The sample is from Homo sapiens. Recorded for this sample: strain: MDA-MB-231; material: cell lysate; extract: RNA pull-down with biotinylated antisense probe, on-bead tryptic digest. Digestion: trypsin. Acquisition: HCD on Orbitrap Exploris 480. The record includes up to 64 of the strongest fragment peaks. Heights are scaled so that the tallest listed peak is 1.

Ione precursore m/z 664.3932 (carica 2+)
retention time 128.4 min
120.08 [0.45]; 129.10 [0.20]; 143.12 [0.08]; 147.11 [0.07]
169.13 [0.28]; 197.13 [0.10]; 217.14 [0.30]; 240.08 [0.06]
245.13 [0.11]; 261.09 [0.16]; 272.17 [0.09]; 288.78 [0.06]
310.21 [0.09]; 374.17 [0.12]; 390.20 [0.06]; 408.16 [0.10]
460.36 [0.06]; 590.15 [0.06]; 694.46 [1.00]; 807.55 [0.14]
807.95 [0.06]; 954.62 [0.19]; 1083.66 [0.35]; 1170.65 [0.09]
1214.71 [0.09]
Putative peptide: IMEFLPVLLPR (99%)
Molecular formula: C64H106N14O14S
Mass error: -1.1 ppm
Share of listed intensity explained: 81%
Cleavages seen: 5 of 10
Taxon: Homo sapiens
Order not shown by the fragments: I1-M2, P6-L9, P10-R11
Labelled peaks: 120.08: imm(F), 169.13: int(PV-CO), 197.13: int(PV), 217.14: a2, 245.13: b2, 261.09: int(ME), 272.17: y2, 310.21: int(LPV), 374.17: b3, 390.20: int(EFL), 408.16: int(MEF), 694.46: y6, 807.55: y7, 954.62: y8, 1083.66: y9